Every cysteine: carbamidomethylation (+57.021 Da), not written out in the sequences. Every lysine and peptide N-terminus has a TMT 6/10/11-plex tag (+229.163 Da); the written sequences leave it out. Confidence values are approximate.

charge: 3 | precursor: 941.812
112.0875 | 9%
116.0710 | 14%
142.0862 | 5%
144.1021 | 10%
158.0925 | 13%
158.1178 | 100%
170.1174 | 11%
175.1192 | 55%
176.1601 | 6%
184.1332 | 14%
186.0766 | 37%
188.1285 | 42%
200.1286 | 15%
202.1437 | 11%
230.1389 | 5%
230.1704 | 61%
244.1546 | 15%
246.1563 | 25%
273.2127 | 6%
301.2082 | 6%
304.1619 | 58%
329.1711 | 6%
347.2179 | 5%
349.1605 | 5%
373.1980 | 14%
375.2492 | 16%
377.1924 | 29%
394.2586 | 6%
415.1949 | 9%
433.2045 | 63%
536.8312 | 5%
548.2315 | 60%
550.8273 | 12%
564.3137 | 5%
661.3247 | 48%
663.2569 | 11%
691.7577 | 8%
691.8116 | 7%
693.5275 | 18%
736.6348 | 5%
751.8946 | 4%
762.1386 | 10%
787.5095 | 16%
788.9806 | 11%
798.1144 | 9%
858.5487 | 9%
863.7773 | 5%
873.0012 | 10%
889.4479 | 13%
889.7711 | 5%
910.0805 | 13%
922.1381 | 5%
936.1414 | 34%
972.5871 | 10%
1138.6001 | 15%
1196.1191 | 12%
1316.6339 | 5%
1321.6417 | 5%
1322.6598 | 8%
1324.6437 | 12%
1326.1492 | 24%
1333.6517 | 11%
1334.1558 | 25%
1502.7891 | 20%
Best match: AKEANQGTEDTKAEDDEER
Est. probability: 99%
Runners-up: n/a
Modified residues: only the fixed ones | Formula: C107[13C]12H194N29[15N]3O46 | Theoretical neutral mass: 2822.4139 Da | Explained intensity: 48% | Bond coverage: 11 of 18 | From protein: Kelch-like protein 40 (Klhl40, Q9D783) | Protein positions: 282-300
Fragment matches:
112.0875: imm. R-17
158.0925: y1-17
175.1192: y1
230.1704: whole tag
273.2127: a1
301.2082: b1
304.1619: y2
394.2586: b3(2+)
415.1949: y3-18
433.2045: y3
548.2315: y4
550.8273: b6(2+)
661.3247: y9(2+)
663.2569: y5
751.8946: b10(2+)
787.5095: b3
858.5487: b4
936.1414: p-17(3+)
972.5871: b5
1138.6001: b15(2+)
1196.1191: b16(2+)
1316.6339: b18-17(2+)
1321.6417: y9
1502.7891: b10

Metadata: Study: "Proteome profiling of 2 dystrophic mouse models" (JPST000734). Organism of origin: Mus musculus. Sample conditions: strain: C57BL/6 background; material: tibialis anterior muscle; health: mixed: healthy and Duchenne muscular dystrophy models; multiplexed genotypes: wild type, mdx, mdx52 (3 mice each); fraction: IEF fraction 29. The digesting enzyme was trypsin. Fragment spectra were generated by HCD and measured on Q Exactive.